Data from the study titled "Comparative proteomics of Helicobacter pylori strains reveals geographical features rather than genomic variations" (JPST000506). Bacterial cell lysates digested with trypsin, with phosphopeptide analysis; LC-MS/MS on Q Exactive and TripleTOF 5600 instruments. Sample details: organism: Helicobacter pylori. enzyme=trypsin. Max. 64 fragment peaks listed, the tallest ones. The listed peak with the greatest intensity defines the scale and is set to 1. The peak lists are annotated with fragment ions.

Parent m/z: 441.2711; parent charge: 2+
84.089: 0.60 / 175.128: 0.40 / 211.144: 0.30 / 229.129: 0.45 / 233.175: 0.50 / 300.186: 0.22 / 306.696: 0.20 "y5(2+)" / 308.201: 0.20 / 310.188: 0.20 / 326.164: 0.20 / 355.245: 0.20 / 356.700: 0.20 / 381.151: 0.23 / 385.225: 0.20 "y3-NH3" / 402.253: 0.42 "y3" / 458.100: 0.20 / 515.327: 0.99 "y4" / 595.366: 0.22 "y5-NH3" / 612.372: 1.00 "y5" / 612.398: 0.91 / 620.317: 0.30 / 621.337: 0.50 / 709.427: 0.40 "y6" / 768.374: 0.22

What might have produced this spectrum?
TAPPLLNR
Chance of being right: 98%

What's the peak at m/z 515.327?
The signal at m/z 515.327 is annotated y4: the last 4 residues (LLNR), charge 1+.

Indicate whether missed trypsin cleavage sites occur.
Zero.

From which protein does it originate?
R.Pab1 family restriction endonuclease (F7218_06130, A0A7K1P137, Helicobacter pylori), residues 196 to 203.